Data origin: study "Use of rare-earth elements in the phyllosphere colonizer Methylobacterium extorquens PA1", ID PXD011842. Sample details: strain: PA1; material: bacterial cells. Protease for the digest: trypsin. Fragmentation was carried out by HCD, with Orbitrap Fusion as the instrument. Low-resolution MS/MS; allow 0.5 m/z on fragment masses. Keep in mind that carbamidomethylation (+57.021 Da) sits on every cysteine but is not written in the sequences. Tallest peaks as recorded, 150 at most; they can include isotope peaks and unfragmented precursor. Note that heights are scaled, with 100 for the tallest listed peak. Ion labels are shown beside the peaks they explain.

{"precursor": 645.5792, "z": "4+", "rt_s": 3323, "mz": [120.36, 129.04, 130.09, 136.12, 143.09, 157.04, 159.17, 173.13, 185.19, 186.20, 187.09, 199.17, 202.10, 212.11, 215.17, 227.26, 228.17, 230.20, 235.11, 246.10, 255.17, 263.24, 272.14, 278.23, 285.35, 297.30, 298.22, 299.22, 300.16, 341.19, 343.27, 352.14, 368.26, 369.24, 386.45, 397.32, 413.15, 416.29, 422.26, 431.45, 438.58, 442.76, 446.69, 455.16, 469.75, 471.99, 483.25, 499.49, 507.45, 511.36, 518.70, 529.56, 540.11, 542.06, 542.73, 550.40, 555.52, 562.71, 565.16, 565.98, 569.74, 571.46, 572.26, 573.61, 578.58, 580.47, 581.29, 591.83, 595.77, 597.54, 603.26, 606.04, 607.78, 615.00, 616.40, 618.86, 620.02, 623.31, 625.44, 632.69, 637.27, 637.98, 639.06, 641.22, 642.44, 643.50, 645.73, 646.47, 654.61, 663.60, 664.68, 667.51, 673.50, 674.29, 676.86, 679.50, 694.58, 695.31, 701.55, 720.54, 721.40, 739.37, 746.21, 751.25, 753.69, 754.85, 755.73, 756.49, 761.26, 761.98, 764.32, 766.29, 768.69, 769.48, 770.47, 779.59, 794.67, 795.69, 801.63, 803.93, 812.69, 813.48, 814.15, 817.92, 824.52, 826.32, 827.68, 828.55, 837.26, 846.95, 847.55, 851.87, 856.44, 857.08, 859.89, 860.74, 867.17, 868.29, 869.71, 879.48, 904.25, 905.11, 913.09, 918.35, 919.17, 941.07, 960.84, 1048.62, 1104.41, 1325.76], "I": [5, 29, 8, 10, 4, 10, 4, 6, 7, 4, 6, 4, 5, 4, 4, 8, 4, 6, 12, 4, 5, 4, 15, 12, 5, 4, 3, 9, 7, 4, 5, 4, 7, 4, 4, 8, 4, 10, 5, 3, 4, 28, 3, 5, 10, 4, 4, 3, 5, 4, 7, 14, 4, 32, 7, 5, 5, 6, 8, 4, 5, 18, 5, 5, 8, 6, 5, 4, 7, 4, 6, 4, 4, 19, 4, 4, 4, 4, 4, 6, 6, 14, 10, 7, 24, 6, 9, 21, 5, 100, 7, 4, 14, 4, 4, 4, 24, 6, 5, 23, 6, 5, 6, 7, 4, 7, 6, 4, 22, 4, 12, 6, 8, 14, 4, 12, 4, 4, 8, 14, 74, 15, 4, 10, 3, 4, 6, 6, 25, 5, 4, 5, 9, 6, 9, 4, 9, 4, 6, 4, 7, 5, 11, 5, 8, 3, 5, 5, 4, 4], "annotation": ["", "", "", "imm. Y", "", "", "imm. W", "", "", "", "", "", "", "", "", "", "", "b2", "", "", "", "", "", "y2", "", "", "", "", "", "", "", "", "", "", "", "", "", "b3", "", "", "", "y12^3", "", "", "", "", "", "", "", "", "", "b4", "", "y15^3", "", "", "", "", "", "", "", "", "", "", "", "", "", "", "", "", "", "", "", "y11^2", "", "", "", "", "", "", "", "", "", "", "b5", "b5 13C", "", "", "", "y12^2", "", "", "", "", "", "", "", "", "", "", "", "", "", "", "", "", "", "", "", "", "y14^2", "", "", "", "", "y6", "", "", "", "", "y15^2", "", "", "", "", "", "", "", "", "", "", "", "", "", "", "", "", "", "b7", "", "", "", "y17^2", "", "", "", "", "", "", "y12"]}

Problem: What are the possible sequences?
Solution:
  TKWIILNSPSNPSGAAYTRDEMK - very high, 99%

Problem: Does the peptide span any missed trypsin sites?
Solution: The count is 2, after K2 and R19.

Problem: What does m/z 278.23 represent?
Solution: It is y2 at m/z 278.23: the last 2 residues (MK), charge 1+.

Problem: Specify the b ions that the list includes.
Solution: b2, b3, b4, b5 and b7.

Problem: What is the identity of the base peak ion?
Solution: The peak at m/z 663.60 is assigned to y12^2, which represents the last 12 residues (PSGAAYTRDEMK), charge 2+.